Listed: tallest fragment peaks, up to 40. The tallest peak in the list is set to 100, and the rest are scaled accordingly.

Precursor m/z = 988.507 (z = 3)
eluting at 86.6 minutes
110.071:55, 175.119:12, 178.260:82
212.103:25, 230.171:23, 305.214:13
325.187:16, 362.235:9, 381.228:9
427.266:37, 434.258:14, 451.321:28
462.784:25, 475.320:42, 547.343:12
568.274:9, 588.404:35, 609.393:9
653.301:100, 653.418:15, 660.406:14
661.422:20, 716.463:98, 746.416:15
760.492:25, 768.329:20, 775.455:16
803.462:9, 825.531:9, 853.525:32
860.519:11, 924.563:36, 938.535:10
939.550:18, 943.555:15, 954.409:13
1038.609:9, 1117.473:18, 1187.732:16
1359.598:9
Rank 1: [+304.2071]-GIIQHAPNLENIELYWN[+0.9840]SYNNR
Assignment confidence: very strong
Competing matches: n/a
Matched intensity: 64%
Bond coverage: 13 of 21
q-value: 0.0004
Source protein: Protein NDRG2 (Ndrg2, Q9QYG0)
Neutral mass: 2962.499 Da
Order not fixed by the main ion series: P7-N11, E13-L14, S18-N21
Fragment annotation: 175.119 is y1, 653.301 is y5, 768.329 is y6, 954.409 is y7, 1117.473 is y8, 1359.598 is y10, 362.235 is b1, 475.320 is b2, 588.404 is b3, 716.463 is b4, 853.525 is b5, 427.266 is b5²⁺, 924.563 is b6, 462.784 is b6²⁺, 746.416 is b11²⁺, 825.531 is a5, 212.103 is internal PN, 325.187 is internal PNL, 568.274 is internal PNLEN, 110.071 is imm H, 305.214 is tag ion

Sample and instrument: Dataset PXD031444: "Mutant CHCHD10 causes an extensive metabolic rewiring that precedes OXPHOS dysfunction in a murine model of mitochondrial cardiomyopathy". Derived from Mus musculus. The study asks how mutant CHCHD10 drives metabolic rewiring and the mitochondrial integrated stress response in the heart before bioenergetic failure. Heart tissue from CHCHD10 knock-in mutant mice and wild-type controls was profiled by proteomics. Experimental condition: material: heart. The digesting enzyme was trypsin. Mass spectrometer: Orbitrap Fusion Lumos. Fragmentation method: HCD.